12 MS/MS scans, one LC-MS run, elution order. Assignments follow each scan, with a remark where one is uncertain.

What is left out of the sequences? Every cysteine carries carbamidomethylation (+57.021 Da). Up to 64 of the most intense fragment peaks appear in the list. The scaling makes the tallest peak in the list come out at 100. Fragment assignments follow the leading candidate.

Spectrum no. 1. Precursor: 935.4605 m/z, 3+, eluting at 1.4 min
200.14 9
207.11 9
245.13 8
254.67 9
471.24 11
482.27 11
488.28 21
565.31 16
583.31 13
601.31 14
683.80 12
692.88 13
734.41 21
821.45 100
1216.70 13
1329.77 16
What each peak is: 821.45: y7 | 734.41: y6 | 488.28: y4 | 601.31: b6 | 583.31: b6-H2O
Best hit: TSIEVALAYADDYNENTLSFVNNIK (prob. 60%) / other (prob. 40%)

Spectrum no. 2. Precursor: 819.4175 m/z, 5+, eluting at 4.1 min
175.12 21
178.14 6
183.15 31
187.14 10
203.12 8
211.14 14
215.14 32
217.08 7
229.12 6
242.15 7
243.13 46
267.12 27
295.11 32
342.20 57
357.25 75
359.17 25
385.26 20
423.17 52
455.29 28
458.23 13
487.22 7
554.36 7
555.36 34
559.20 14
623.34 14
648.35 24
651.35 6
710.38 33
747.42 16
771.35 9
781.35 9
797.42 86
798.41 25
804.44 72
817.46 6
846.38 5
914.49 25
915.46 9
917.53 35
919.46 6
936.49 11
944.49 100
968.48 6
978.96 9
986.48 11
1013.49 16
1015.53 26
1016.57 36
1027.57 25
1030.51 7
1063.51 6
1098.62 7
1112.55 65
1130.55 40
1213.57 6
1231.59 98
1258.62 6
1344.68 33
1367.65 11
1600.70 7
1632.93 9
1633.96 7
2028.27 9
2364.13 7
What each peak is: 797.42: b7-CH4SO | 357.25: y3 | 423.17: b3 | 295.11: b2 | 267.12: a2 | 359.17: b3-CH4SO | 1027.57: y8 | 914.49: y7 | 1632.93: y14
Best hit: M[Oxidation]FQPLLDAYTDSTHLDETTHKPPLNIALANWWPLK (prob. 40%) / M[Oxidation]FQPLLDAYTDSTHLDETTHKPPINIALANWWPLK (prob. 20%) / other (prob. 40%)
The I/L forms fit the peaks equally well.

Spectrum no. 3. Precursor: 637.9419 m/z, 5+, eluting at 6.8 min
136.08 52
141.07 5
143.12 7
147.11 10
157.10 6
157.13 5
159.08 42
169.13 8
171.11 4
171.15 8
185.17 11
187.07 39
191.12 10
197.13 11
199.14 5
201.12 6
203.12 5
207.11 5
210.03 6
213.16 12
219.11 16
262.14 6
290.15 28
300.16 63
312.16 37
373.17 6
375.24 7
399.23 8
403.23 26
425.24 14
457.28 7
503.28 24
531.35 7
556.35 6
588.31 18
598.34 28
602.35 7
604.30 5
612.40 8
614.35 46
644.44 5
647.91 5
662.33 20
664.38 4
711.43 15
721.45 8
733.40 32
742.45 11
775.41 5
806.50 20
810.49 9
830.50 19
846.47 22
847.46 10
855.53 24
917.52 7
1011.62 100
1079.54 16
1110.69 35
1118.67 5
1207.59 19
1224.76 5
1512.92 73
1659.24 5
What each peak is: 136.08: immonium Y | 733.40: y6 | 503.28: y4 | 846.47: y7 | 147.11: y1 | 171.15: a2 | 917.52: y8 | 602.35: y5 | 373.17: y3-NH3 | 262.14: y2 | 199.14: b2
Best hit: VVPVDIYLPGCAPRPETLQYALMVLQDK (prob. 90%)
Modified residues: only the fixed ones
Precursor error: +2.1 ppm
Apparently also in the isolation window: DALVAFALVGVLKPVVGDK [z=3] - 187.07: b2 | 300.16: b3 | 399.23: b4 | 614.35: y6 | 742.45: y7 | 855.53: y8 | 1011.62: y10 | 1110.69: y11 | 1512.92: y15

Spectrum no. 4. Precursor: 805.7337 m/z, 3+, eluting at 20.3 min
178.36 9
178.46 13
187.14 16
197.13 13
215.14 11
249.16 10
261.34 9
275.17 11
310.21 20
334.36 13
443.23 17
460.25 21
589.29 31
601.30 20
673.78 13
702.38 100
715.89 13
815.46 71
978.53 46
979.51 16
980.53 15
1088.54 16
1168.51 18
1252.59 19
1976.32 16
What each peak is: 702.38: y7 | 815.46: y8 | 978.53: y9 | 589.29: y6 | 460.25: y5 | 601.30: internal PDGFAI | 443.23: y5-NH3 | 1088.54: b11 | 187.14: internal IT-CO | 197.13: b2 | 275.17: y3 | 215.14: internal IT
Best hit: VPDGFAITSEAYWYLLEQGGAK (prob. 90%)
Modified residues: none
Precursor error: -0.1 ppm

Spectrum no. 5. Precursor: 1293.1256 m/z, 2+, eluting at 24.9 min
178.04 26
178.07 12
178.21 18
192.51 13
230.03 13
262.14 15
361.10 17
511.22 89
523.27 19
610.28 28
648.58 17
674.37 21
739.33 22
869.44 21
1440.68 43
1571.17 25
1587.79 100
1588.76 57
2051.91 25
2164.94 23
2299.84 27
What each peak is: 1587.79: y13 | 511.22: b5-NH3 | 1440.68: y12 | 610.28: b6-NH3 | 739.33: b7-NH3 | 674.37: y6 | 869.44: b8 | 262.14: y2
Best hit: QGNLDVELEFFQTNFEGEIIDK (prob. 60%) / other (prob. 40%)

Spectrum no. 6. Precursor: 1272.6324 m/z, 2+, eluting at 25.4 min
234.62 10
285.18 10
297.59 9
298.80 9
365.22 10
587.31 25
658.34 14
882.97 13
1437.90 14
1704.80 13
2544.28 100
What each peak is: 587.31: b5 | 658.34: b6 | 365.22: y3
Best hit: AQLHHAIMSASSVIEEVFNDFAK (prob. 60%) / other (prob. 40%)

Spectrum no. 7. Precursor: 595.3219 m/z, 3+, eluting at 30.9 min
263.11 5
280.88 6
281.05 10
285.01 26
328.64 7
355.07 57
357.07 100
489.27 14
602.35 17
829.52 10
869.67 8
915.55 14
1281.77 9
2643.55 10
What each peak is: 602.35: y5 | 915.55: y8 | 489.27: y4
Best hit: TTTASLMYSLLLDLNK (prob. 60%) / other (prob. 40%)

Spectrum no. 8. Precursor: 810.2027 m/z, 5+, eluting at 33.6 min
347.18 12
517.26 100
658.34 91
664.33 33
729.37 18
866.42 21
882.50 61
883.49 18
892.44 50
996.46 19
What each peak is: 658.34: y6 | 892.44: y8 | 729.37: y7
Best hit: EDIMTQNYALMQHFVLVAQGMRPPVGEVYAPTESPK (prob. 60%) / other (prob. 40%)

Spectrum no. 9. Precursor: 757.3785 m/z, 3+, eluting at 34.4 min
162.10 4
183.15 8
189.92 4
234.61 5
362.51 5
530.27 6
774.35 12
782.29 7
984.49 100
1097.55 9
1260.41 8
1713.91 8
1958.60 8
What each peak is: 984.49: y8 | 774.35: y6 | 1097.55: y9
Best hit: MDTQTLQNQIIPIFMSFDK (prob. 60%) / other (prob. 40%)

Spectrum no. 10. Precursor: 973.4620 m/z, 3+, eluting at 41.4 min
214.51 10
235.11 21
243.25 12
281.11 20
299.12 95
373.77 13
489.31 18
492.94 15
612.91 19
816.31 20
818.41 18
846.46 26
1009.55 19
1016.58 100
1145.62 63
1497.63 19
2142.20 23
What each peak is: 1016.58: y9 | 1145.62: y10 | 846.46: y7 | 1497.63: b13 | 489.31: y4
Best hit: ALGIECEEFEDGFYIEGLEDITQLK (prob. 60%) / other (prob. 40%)

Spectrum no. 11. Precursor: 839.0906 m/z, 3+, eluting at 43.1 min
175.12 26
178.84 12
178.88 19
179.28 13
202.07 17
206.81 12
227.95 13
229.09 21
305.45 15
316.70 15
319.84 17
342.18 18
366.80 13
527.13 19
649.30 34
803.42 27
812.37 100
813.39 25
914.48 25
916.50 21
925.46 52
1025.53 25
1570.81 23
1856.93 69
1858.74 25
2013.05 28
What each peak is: 812.37: y7 | 925.46: y8 | 649.30: y6 | 175.12: y1
Best hit: VSTATSSQGLALM[Oxidation]VEVLYQASGMR (prob. 60%) / other (prob. 40%)

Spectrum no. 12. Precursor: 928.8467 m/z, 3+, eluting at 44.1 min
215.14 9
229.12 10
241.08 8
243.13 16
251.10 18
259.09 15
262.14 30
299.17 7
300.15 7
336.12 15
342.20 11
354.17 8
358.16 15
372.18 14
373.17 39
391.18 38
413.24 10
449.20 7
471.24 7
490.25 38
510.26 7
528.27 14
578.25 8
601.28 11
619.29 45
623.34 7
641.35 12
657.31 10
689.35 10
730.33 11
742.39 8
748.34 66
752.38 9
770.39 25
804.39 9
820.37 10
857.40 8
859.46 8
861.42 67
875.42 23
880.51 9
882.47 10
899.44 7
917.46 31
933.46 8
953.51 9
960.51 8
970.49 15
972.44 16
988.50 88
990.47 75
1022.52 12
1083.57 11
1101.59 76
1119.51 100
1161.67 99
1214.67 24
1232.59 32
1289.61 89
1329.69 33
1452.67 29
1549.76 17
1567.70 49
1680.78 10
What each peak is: 1161.67: y11 | 1022.52: b10-H2O | 882.47: b8 | 953.51: b9 | 880.51: y8 | 510.26: b5-NH3 | 299.17: b3
Best hit: AINIDQNIASLIDEIPALSIAMLFAK (prob. 60%) / other (prob. 40%)

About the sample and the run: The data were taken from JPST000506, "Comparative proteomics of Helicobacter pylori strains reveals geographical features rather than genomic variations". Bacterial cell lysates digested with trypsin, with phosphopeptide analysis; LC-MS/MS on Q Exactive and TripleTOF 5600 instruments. Conditions of this sample: organism: Helicobacter pylori. Protease: trypsin.